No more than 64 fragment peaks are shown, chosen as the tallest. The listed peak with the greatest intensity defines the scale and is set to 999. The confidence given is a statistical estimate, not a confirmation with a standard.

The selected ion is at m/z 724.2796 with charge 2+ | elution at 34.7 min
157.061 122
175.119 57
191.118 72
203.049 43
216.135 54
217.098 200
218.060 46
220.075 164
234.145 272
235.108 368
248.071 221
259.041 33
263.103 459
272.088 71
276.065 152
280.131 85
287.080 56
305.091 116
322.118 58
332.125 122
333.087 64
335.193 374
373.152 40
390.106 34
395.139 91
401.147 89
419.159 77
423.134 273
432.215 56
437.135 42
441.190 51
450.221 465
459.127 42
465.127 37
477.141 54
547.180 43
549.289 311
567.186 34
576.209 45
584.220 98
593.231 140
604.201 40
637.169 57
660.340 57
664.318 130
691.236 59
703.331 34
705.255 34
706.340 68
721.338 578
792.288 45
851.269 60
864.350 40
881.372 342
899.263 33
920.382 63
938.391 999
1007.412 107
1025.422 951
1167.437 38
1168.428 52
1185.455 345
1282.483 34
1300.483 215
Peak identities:
- y2, 234.145
- y3, 335.193
- y4, 450.221
- y5, 549.289
- y6, 664.318
- y7, 721.338
- y8, 881.372
- y8²⁺, 441.190
- y9, 938.391
- y10, 1025.422
- y11, 1185.455
- y11²⁺, 593.231
- y12, 1300.483
- b2, 263.103
- b3, 423.134
- b5, 567.186
- b8, 899.263
- y2-H2O, 216.135
- y4-H2O, 432.215
- y7-H2O, 703.331
- y8-NH3, 864.350
- y9-H2O, 920.382
- y10-H2O, 1007.412
- y11-H2O, 1167.437
- y11-NH3, 1168.428
- y11-H2O²⁺, 584.220
- a2, 235.108
- a3, 395.139
- int(GC[Carbamidomethyl]), 218.060
- int(C[Carbamidomethyl]S-CO), 220.075
- int(C[Carbamidomethyl]S), 248.071
- int(DC[Carbamidomethyl]), 276.065
- int(C[Carbamidomethyl]SG-H2O), 287.080
- int(C[Carbamidomethyl]SG), 305.091
- int(C[Carbamidomethyl]GD), 333.087
- int(GC[Carbamidomethyl]GD), 390.106
Interpretation: FDC[Carbamidomethyl]SGC[Carbamidomethyl]GDVDTSK (99%)
Modified residues: carbamidomethylation on C3 and carbamidomethylation on C6
Cleavages seen: 11 of 12
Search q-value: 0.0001
Measured neutral mass: 1446.545 Da
Order not shown by the fragments: S12-K13

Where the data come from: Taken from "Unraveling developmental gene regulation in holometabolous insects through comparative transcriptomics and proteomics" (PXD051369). Sample origin: Bombyx mori. The sample: material: whole animal; time: pupa, day 3 post-pupation; stage: pupa. Digestion: trypsin. The spectra come from Orbitrap Exploris 480, and fragmentation was by HCD.